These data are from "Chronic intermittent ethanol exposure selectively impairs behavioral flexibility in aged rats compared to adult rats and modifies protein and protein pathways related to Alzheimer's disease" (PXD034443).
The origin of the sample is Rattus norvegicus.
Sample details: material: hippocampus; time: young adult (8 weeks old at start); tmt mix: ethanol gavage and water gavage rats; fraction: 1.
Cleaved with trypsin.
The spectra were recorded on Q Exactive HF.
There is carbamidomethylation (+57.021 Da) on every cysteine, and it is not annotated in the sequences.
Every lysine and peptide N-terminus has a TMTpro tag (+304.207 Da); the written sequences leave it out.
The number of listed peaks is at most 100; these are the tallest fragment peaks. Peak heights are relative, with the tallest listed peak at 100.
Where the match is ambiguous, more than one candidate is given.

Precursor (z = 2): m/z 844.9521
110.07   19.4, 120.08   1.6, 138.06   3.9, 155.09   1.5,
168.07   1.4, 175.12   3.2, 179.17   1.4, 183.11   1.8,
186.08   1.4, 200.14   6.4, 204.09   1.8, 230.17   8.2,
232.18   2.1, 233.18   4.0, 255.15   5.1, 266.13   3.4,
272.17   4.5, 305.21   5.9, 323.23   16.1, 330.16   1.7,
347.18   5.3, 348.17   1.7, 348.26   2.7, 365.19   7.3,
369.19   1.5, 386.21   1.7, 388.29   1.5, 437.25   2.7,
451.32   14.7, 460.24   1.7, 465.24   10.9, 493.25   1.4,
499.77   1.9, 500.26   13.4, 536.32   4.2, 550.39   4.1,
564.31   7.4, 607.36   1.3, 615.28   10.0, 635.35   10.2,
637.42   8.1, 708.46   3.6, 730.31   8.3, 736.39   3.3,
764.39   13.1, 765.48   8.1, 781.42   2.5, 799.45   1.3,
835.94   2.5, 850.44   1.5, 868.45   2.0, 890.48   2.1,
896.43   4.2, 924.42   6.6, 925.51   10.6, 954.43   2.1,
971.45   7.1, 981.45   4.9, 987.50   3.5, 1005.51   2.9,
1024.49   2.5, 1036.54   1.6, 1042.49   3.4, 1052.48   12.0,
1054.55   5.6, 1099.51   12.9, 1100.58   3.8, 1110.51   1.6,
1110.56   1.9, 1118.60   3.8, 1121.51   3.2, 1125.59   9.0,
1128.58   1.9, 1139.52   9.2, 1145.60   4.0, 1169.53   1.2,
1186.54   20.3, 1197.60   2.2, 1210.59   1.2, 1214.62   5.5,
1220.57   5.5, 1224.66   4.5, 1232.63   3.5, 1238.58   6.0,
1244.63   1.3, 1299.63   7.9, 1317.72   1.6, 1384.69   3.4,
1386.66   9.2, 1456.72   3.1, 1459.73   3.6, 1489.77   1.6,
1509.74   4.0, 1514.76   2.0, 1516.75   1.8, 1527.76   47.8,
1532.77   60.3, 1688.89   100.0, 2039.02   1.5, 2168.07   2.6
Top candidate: CVAECGASVK 0.99
Chemical formula: C58[13C]14H123N15[15N]4O22S2 | Calculated monoisotopic mass: 1687.8883 Da | Stretches of unproven order: none
Peak assignments: 451.32 y1, 550.39 y2, 637.42 y3, 708.46 y4, 765.48 y5, 925.51 y6, 1054.55 y7, 1125.59 y8, 1224.66 y9, 465.24 b1, 564.31 b2, 635.35 b3, 764.39 b4, 924.42 b5, 981.45 b6, 1052.48 b7, 1139.52 b8, 1238.58 b9, 1036.54 y7-H2O, 1121.51 b8-H2O, 1220.57 b9-H2O, 437.25 a1, 536.32 a2, 607.36 a3, 736.39 a4, 896.43 a5, 1024.49 a7, 1210.59 a9, 835.94 precursor-H2O++, 1688.89 precursor, 305.21 cleaved tag